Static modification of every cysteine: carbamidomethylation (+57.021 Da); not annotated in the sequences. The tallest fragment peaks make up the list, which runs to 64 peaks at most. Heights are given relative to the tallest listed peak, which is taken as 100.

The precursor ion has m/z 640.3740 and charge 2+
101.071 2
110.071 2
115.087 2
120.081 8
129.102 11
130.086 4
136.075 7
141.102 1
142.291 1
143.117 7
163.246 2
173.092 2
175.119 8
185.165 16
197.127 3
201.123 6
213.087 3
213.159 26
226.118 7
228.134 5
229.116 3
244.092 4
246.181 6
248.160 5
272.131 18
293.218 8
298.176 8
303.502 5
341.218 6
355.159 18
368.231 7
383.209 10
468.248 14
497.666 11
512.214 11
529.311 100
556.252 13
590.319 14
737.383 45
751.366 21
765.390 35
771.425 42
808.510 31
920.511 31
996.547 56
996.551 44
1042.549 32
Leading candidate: VLAPQELPWVK - 0.99
Modifications: none; Elemental formula: C62H98N14O15; Monoisotopic mass: 1278.7336 Da; Precursor error: -0.1 ppm; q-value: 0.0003; Precursor neutral mass: 1278.733 Da; Order not fixed by the main ion series: V1-L2, P4-L7, P8-W9, V10-K11
Peak assignments: y2 +VK at 246.181 | y4 +PW at 529.311 | y8 at 996.551 | b2 +VL at 213.159 | y1-H2O at 129.102 | y1-NH3 at 130.086 | a2 at 185.165 | internal PQE at 355.159 | internal PWV at 383.209 | internal PQEL at 468.248 | immonium Q at 101.071

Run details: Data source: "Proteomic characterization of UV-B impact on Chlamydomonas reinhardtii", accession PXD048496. The sample is from Chlamydomonas reinhardtii. The digesting enzyme was trypsin. Mass spectrometer used: Q Exactive HF.